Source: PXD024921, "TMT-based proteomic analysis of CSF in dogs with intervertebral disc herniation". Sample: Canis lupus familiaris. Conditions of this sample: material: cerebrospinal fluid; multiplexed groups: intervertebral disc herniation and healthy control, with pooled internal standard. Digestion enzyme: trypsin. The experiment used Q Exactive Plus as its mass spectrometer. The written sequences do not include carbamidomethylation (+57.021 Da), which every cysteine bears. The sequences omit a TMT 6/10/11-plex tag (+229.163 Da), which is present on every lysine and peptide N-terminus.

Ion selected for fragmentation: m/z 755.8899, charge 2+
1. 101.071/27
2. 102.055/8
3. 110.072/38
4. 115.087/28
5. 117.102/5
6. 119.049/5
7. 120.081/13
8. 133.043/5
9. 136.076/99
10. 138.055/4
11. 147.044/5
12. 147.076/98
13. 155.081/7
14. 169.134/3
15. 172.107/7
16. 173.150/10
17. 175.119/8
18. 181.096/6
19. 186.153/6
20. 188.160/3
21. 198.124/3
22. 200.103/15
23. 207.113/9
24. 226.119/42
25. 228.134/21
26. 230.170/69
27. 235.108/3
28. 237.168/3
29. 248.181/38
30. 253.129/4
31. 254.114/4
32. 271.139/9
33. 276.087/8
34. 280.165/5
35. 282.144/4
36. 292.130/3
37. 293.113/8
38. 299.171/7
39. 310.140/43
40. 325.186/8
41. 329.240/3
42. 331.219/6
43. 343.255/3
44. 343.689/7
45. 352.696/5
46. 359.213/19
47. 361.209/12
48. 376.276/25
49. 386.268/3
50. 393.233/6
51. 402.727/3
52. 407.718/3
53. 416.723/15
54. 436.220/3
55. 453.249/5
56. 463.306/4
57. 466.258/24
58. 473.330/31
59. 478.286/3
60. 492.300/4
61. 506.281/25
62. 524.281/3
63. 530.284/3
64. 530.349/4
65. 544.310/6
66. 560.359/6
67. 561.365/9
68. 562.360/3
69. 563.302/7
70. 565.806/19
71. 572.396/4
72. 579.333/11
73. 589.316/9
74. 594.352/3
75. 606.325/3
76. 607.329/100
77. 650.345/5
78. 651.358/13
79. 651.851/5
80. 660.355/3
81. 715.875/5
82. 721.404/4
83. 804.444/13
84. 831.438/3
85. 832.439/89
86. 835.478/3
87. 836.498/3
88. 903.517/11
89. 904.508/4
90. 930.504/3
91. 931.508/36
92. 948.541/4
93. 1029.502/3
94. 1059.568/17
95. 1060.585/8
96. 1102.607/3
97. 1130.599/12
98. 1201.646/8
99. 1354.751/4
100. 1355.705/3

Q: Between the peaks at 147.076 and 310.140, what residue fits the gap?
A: The spacing comes out at 163.064. That corresponds to tyrosine (Y), residue mass 163.063.

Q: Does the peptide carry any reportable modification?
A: No, none to report.

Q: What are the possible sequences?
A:
#1 EFTPQVQAAYQ | very high

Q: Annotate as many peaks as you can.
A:
ion	m/z
immonium Q	101.07
immonium E	102.06
immonium F	120.08
immonium Y	136.08
y1	147.08
internal QA-CO	172.11
internal PQ-CO	198.12
internal QA	200.10
internal AY-CO	207.11
internal PQ	226.12
internal QV	228.13
whole tag	230.17
internal AY	235.11
internal QAA	271.14
y2-H2O	292.13
y2-NH3	293.11
internal VQA	299.17
y2	310.14
internal PQV	325.19
a1	331.22
b1	359.21
a2	478.29
b2	506.28
internal PQVQA	524.28
a3	579.33
b3-H2O	589.32
b3	607.33
a5	804.44
b5	832.44
a6	903.52
b6	931.51
b7	1059.57
a8	1102.61
b8	1130.60
b9	1201.65

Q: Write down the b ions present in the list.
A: b1, b2, b3, b5, b6, b7, b8 and b9.

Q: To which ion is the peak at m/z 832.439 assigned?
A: The ion at m/z 832.439 is b5, corresponding to the first 5 residues (EFTPQ), charge 1+.

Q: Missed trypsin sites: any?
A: No, none.